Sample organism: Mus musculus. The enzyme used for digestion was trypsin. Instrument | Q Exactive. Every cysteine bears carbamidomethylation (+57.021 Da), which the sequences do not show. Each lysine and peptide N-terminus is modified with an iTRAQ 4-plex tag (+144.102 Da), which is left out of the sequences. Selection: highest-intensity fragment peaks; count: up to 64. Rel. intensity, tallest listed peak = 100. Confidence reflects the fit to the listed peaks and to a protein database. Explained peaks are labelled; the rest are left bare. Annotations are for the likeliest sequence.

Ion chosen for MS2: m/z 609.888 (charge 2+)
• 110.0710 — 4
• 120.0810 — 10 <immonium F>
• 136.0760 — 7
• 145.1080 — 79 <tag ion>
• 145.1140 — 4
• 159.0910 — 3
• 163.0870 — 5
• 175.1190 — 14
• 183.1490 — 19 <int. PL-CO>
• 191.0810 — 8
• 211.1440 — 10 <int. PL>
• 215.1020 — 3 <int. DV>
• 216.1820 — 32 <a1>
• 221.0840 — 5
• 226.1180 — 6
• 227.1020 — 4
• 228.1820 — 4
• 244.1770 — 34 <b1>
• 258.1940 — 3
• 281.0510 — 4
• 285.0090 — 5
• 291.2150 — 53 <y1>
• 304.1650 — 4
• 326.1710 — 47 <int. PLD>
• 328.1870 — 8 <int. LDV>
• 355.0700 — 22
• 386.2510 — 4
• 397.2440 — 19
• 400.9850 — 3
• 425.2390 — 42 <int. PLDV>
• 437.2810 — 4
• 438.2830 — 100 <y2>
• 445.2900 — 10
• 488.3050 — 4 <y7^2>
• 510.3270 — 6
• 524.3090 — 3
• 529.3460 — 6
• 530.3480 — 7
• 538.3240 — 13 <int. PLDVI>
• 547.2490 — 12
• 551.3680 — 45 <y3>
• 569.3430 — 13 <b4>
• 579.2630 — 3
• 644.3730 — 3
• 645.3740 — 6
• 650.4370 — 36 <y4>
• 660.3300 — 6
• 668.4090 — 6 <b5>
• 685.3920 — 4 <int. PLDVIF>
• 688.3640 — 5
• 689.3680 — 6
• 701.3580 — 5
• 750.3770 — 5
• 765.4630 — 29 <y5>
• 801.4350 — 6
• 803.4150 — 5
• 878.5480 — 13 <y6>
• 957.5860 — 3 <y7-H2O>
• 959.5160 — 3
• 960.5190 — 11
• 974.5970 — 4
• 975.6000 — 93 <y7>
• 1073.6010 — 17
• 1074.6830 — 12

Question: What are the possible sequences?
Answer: {"VPLDVIFK": 0.99}

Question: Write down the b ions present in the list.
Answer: b1, b4 and b5.

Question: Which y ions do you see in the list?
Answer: y1, y2, y3, y4, y5, y6 and y7.

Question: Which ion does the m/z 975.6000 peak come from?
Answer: m/z 975.6000 is labelled y7, which refers to the last 7 residues (PLDVIFK), charge 1+.